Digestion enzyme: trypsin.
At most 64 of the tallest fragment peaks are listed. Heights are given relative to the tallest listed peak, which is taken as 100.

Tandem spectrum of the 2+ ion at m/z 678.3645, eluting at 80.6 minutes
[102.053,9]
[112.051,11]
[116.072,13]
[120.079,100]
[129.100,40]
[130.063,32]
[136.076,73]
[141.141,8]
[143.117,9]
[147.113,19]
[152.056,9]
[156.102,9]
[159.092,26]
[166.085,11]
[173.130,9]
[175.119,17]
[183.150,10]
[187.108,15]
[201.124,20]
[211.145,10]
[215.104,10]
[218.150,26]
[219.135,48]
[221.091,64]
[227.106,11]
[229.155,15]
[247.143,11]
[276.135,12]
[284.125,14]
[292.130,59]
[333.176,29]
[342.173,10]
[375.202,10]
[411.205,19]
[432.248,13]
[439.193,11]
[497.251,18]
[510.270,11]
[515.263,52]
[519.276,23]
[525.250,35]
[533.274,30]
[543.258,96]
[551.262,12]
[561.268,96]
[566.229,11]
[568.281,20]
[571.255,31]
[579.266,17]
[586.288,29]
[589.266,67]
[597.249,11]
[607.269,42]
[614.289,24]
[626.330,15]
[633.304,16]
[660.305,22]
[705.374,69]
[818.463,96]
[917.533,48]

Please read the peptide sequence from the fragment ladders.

Given a precursor m/z of 678.3645 and a charge of 2+, the neutral mass equals 1354.714 Da.

y series (read from the C-terminus; start 19.018, water plus a proton):
y1 147.113: +128.095 = K
y2 218.150: +71.037 = A
y3 333.176: +115.026 = D
y4 432.248: +99.072 = V
y5 519.276: +87.028 = S
y? 705.374: +186.098 = perhaps W, or S + V (order unknown)
y? 818.463: +113.089 = L/I
y? 917.533: +99.070 = V
Final y -> MH+: 438.19 = a gap (residues unknown)

From a start of one proton (1.007), the b ions read from the N-terminal end:
b2 221.091: +220.084 = perhaps G + Y (order unknown)
b3 292.130: +71.039 = A
b4 439.193: +147.063 = F

What the steps support is [220.084 Da]AFVL[186.098 Da]SVDAK; they leave the rest open. I and L are not distinguished.

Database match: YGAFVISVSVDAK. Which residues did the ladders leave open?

The gap of 220.084 is YG, calculated 220.085.
The gap of 186.098 is SV, calculated 186.100.
Peptide mass: 1354.713 Da (calculated).

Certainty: 0.99
Matched peaks:
ion	m/z
immonium F	120.08
y8	818.46
immonium Y	136.08
y7	705.37
b2	221.09
b3	292.13
y9	917.53
y3	333.18
y2	218.15
y5	519.28
y2-NH3	201.12
y1	147.11
a4	411.21
y4	432.25
internal GAF	276.14
b4	439.19
internal GAFV	375.20